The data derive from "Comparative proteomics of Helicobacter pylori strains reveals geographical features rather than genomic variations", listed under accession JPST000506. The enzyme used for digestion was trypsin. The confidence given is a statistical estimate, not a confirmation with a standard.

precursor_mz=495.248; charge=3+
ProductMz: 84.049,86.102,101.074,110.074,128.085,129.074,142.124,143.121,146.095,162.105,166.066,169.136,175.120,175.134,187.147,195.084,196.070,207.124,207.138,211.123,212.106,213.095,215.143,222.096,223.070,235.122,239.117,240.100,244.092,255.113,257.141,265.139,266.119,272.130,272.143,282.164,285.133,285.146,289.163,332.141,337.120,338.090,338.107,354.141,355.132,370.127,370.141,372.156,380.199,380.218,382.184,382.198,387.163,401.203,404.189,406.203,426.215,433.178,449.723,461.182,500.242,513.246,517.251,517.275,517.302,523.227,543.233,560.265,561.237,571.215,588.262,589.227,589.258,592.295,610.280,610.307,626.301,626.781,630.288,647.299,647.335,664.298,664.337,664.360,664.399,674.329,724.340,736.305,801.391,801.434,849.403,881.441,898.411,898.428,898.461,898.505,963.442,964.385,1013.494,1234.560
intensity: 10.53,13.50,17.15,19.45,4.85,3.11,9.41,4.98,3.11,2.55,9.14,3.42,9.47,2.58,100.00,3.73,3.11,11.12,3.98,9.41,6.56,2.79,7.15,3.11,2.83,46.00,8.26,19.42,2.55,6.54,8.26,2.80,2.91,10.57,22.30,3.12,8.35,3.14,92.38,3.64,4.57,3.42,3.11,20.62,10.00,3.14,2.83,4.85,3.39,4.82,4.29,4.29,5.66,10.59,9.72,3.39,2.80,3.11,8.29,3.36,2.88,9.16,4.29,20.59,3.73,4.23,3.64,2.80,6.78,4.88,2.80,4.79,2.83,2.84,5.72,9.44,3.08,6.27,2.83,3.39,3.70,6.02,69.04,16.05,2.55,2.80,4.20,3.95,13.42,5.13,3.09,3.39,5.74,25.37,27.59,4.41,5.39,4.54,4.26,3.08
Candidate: TIQQDPHFLDNR [confident, 99%]
Mods: none
Cleavages seen: 8 of 11
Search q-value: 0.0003
From protein: Acetyl-coenzyme A carboxylase carboxyl transferase subunit alpha (accA, O25283)
Measured neutral mass: 1482.722 Da
Stretches of unproven order: T1-Q4
Interpreted peaks: {"187.147": "a2", "289.163": "y2", "664.337": "y5", "235.122": "internal PH", "898.461": "y7", "517.275": "y4", "801.391": "y6", "207.124": "internal PH-CO", "401.203": "y6++", "272.130": "y2-NH3", "404.189": "y3", "175.120": "y1", "513.246": "internal HFLD", "285.133": "internal HF", "449.723": "y7++", "257.141": "internal HF-CO", "626.781": "y10-NH3++", "387.163": "y3-NH3", "1013.494": "y8", "724.340": "internal PHFLDN", "881.441": "y7-NH3", "626.301": "y10-H2O++", "500.242": "y4-NH3", "244.092": "internal QD"}